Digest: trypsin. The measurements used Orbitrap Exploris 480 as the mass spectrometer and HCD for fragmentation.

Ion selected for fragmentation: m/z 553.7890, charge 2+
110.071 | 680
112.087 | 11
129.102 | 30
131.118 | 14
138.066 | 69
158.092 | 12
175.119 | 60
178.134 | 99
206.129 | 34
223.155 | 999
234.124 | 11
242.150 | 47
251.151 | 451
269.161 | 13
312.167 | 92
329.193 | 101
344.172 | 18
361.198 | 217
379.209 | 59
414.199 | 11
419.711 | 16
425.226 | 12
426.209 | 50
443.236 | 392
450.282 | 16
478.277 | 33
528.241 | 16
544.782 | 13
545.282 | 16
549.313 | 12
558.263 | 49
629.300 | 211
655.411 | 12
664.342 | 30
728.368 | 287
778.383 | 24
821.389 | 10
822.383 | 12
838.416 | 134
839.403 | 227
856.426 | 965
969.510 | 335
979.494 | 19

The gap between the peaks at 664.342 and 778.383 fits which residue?
The residue mass of asparagine (N) is 114.043, which matches the gap of 114.041.

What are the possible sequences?
HIQVADNPGR
Probability: 99%

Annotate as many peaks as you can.
110.071 imm. H
112.087 imm. R-NH3
158.092 y1-NH3
175.119 y1
223.155 a2
242.150 int. IQ
251.151 b2
312.167 y3-NH3
329.193 y3
361.198 b3-H2O
379.209 b3
414.199 int. QVAD
419.711 y8-H2O^2
425.226 y4-H2O
426.209 y4-NH3
443.236 y4
450.282 a4
478.277 b4
544.782 precursor-H2O^2
545.282 precursor-H2O^2 M+1
549.313 b5
558.263 y5
629.300 y6
664.342 b6
728.368 y7
778.383 b7
838.416 y8-H2O
839.403 y8-NH3
856.426 y8
969.510 y9

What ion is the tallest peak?
mz=223.155; ion=a2; description=the first 2 residues (HI), charge 1+, minus CO

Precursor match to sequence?
Error in ppm: +0.5 (calculated m/z 553.7887).